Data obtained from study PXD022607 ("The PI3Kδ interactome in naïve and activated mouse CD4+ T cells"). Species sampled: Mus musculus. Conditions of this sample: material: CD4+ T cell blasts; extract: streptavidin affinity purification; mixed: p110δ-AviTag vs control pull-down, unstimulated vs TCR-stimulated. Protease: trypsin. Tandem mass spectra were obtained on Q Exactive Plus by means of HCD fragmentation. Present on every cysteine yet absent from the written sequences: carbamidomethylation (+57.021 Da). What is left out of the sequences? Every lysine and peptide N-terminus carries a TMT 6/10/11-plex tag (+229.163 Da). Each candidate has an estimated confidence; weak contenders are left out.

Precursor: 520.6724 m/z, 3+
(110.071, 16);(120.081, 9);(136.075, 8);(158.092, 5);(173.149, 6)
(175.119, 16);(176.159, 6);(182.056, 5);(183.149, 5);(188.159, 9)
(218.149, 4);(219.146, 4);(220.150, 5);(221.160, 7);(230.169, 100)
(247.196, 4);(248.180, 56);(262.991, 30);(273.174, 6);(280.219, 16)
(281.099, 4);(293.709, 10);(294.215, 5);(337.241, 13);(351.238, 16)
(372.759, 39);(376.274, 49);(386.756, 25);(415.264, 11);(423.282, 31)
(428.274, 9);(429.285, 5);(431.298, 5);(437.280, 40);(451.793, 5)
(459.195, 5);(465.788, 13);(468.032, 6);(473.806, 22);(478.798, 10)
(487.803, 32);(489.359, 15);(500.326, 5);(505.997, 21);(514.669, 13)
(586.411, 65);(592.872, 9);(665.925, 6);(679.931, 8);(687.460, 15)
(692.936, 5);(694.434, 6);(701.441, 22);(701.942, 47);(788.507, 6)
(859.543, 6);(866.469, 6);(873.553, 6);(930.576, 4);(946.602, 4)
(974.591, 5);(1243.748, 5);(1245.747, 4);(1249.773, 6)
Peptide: KNATTPLK
Reliability: 0.99
Close rivals: none
Bonds covered: 7 of 7; Stretches of unproven order: none
Peak labels: 230.169 is intact tag, 293.709 is y3++, 294.215 is b1++, 351.238 is b2++, 376.274 is y1, 386.756 is b3++, 428.274 is b4-H2O++, 437.280 is b4++, 478.798 is b5-H2O++, 487.803 is b5++, 489.359 is y2, 514.669 is prec-H2O+++, 586.411 is y3, 592.872 is b7++, 687.460 is y4, 788.507 is y5, 859.543 is y6, 873.553 is b4, 946.602 is a5, 974.591 is b5